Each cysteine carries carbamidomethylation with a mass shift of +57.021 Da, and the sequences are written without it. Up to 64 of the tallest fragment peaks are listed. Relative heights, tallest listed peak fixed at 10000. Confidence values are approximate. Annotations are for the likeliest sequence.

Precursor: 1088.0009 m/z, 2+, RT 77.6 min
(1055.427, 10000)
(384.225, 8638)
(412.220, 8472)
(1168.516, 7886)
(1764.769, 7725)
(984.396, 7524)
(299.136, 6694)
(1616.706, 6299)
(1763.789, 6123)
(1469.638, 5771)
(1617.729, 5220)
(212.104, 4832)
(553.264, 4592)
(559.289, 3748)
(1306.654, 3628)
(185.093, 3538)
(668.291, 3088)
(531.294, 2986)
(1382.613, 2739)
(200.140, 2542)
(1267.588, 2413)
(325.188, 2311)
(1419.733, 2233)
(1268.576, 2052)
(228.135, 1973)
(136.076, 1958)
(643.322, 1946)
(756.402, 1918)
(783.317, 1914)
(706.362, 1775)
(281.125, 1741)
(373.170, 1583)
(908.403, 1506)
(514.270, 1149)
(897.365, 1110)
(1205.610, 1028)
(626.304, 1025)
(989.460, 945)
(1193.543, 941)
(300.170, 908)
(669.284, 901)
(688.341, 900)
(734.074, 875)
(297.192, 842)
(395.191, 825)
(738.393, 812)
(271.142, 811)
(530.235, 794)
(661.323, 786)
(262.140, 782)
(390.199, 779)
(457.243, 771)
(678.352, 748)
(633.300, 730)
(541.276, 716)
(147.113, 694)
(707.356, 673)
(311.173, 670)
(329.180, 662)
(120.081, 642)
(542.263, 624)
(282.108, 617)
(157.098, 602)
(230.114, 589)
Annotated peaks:
- 1055.427: y9
- 384.225: a4
- 412.220: b4
- 1168.516: y10
- 984.396: y8
- 299.136: b3
- 1616.706: y14
- 1763.789: y15
- 1469.638: y13
- 212.104: int. PN
- 553.264: y4
- 559.289: b5
- 185.093: b2
- 668.291: y5
- 531.294: a5
- 1382.613: y12
- 200.140: int. NI-CO
- 1267.588: y11
- 325.188: int. PNI
- 228.135: int. NI
- 136.076: imm(Y)
- 783.317: y6
- 706.362: b6
- 281.125: b3-H2O
- 373.170: y3-NH3
- 897.365: y7
- 688.341: b6-H2O
- 395.191: b4-NH3
- 271.142: a3
- 262.140: y2
- 390.199: y3
- 541.276: b5-H2O
- 147.113: y1
- 120.081: imm(F)
- 542.263: b5-NH3
- 282.108: b3-NH3
- 157.098: a2
Candidates:
1. SPNIFFSDVLASNDDYQDK (confidence 0.99)
Molecular formula: C96H139N23O35 | Calculated mass: 2173.9804 Da | Precursor error: +3.1 ppm | Share of listed intensity explained: 74% | Bonds covered: 17 of 18 | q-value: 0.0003 | Neutral mass: 2173.987 Da | Order not shown by the fragments: S1-P2

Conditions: Digest: trypsin. Acquisition: HCD on Q Exactive.